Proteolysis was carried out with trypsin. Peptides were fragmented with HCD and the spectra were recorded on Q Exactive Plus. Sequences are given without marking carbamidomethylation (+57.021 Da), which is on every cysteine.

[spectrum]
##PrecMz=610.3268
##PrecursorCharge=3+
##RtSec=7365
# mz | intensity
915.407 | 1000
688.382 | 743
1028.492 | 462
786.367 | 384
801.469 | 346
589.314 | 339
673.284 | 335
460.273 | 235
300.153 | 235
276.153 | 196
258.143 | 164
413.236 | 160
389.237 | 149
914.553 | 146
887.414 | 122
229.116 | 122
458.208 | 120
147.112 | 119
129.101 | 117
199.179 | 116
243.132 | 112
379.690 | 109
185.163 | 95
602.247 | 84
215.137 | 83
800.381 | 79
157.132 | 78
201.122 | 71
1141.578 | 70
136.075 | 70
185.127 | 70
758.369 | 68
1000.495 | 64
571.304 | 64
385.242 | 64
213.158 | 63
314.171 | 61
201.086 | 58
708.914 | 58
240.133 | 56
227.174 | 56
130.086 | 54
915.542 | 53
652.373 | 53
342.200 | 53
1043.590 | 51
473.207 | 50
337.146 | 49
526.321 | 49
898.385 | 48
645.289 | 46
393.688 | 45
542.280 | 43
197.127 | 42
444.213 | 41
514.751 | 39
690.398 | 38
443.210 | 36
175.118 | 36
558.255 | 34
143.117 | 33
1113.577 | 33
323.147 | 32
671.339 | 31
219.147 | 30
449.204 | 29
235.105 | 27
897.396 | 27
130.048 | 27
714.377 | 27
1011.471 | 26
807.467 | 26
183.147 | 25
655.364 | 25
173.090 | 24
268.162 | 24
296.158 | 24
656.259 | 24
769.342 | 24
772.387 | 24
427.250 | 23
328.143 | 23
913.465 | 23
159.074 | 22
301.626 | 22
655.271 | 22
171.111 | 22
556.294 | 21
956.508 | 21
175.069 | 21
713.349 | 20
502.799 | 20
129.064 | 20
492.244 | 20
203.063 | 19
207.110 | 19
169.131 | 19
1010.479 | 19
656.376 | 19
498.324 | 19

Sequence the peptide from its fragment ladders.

The precursor has m/z 610.3268 and charge 3+, which gives a neutral mass of 1827.959 Da.

Reading from the C-terminal end, the y series starts at water plus a proton (19.018):
y1 147.112: +128.094 = K
y2 276.153: +129.041 = E
y3 389.237: +113.084 = L/I
y4 460.273: +71.036 = A
y5 589.314: +129.041 = E
y6 688.382: +99.068 = V
y7 801.469: +113.087 = L/I
y8 914.553: +113.084 = L/I
y9 1043.590: +129.037 = E
The whole peptide (MH+) lies 785.38 above the last y ion, matching an unread stretch

For the b series, read from the N-terminus and start from a proton (1.007):
b2 203.063: +202.056 = a gap, perhaps D + S
b4 473.207: +270.144 = a gap, perhaps N + R
b5 602.247: +129.040 = E
b6 673.284: +71.037 = A
b7 786.367: +113.083 = L/I
b8 915.407: +129.040 = E
b9 1028.492: +113.085 = L/I
b10 1141.578: +113.086 = L/I

What the steps support is [gap 202.056][gap 270.144]EALELLVEALEK; they leave the rest open. Leu and Ile weigh the same, so both are written L.

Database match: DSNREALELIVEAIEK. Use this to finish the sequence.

202.056: DS, 202.059 by calculation
270.144: NR, 270.144 by calculation
Peptide mass: 1827.958 Da (calculated).

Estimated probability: 99%
What each peak is: 147.11 -> y1 +K; 276.15 -> y2 +E; 389.24 -> y3 +I; 460.27 -> y4 +A; 589.31 -> y5 +E; 688.38 -> y6 +V; 801.47 -> y7 +I; 914.55 -> y8 +L; 1043.59 -> y9 +E; 203.06 -> b2 +DS; 473.21 -> b4 +NR; 602.25 -> b5 +E; 301.63 -> b5²⁺; 673.28 -> b6 +A; 337.15 -> b6²⁺; 786.37 -> b7 +L; 393.69 -> b7²⁺; 915.41 -> b8 +E; 458.21 -> b8²⁺; 1028.49 -> b9 +L; 514.75 -> b9²⁺; 1141.58 -> b10 +I; 129.10 -> y1-H2O; 130.09 -> y1-NH3; 258.14 -> y2-H2O; 571.30 -> y5-H2O; 655.27 -> b6-H2O; 656.26 -> b6-NH3; 328.14 -> b6-H2O²⁺; 769.34 -> b7-NH3; 897.40 -> b8-H2O; 898.39 -> b8-NH3; 449.20 -> b8-H2O²⁺; 1010.48 -> b9-H2O; 1011.47 -> b9-NH3; 175.07 -> a2; 645.29 -> a6; 758.37 -> a7; 887.41 -> a8; 1000.50 -> a9; 1113.58 -> a10; 157.13 -> AL-CO internal; 173.09 -> EA-CO internal; 185.13 -> AL internal; 185.16 -> IV-CO internal; 199.18 -> LI-CO internal; 201.09 -> EA internal; 201.12 -> VE-CO internal; 213.16 -> IV internal; 215.14 -> LE-CO internal; 227.17 -> LI internal; 229.12 -> VE internal; 243.13 -> LE internal; 296.16 -> EAL-H2O internal; 300.15 -> VEA internal; 314.17 -> EAL internal; 342.20 -> IVE internal; 413.24 -> IVEA internal; 427.25 -> ALEL internal; 443.21 -> EALE internal